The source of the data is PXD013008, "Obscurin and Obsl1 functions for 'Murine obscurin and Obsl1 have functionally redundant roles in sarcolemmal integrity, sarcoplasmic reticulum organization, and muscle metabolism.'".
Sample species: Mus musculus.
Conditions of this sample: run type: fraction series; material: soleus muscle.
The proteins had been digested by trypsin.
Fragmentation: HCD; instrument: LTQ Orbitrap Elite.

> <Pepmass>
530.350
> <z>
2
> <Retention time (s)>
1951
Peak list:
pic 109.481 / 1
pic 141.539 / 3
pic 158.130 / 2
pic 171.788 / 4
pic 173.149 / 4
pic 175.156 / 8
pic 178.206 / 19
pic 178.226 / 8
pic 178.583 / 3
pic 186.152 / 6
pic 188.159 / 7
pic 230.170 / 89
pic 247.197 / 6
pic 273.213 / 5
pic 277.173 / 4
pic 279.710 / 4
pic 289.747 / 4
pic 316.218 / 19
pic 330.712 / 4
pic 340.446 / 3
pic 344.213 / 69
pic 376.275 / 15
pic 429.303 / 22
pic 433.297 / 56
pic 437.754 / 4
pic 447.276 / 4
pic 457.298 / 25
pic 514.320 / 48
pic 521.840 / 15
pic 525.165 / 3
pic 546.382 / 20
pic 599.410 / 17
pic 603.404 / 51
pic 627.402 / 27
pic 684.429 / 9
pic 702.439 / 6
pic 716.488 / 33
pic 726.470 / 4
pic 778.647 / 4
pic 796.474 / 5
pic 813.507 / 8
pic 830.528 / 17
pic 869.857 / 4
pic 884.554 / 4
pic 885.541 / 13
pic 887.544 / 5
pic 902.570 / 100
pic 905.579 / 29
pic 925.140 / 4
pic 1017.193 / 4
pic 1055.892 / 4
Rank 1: [TMT6plex]-AVGGLGK[TMT6plex]
Confidence: 0.30
Also possible: [TMT6plex]-GVAGIGK[TMT6plex], 0.30; anything else, 0.40
More than one peptide fits the precursor and some of the fragments.
Peak assignments, assuming the first:
| m/z | ion |
|---|---|
| 230.170 | tag ion |
| 273.213 | a1 |
| 330.712 | y5 2+ |
| 376.275 | y1 |
| 429.303 | a3 |
| 433.297 | y2 |
| 457.298 | b3 |
| 514.320 | b4 |
| 521.840 | precursor-NH3 2+ |
| 546.382 | y3 |
| 599.410 | a5 |
| 603.404 | y4 |
| 627.402 | b5 |
| 684.429 | b6 |